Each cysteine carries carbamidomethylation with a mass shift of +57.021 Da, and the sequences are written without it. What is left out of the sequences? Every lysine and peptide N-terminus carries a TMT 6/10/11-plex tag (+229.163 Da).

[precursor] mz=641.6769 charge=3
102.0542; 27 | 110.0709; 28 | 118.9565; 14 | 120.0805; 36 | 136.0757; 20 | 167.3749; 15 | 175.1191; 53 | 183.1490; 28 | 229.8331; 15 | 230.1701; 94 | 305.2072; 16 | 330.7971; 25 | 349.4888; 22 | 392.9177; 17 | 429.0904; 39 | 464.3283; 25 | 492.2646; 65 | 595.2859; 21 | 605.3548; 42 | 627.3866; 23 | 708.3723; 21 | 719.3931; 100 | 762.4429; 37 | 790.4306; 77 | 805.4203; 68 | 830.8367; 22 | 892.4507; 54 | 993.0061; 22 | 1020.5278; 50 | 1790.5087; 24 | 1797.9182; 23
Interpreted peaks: imm E 102.05 | imm F 120.08 | imm Y 136.08 | y1 175.12 | cleaved tag 230.17 | b2 492.26 | y4 595.29 | b3 605.35 | y5 708.37 | b4 719.39 | b5 790.43 | y6 805.42 | y7 892.45 | y8 1020.53
Rank 1: DFLNALQSPIEYQR
ID confidence: almost certain
Chemical formula: C84[13C]4H136N21[15N]O26 | Precursor mass error: -0.6 ppm | Matched intensity: 65% | Backbone bonds with an ion: 10 of 13 | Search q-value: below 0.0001 | Observed mass: 1922.009 Da

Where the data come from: The sample was taken from Rattus norvegicus. Sample conditions: strain: INS-1E; material: cell lysate; medium: Krebs-Ringer bicarbonate HEPES buffer; multiplexed conditions: high glucose 16.7 mM and low glucose 2.5 mM at 5, 30 and 60 min. The digestion used trypsin. The mass spectrometer used for acquisition was LTQ Orbitrap Elite.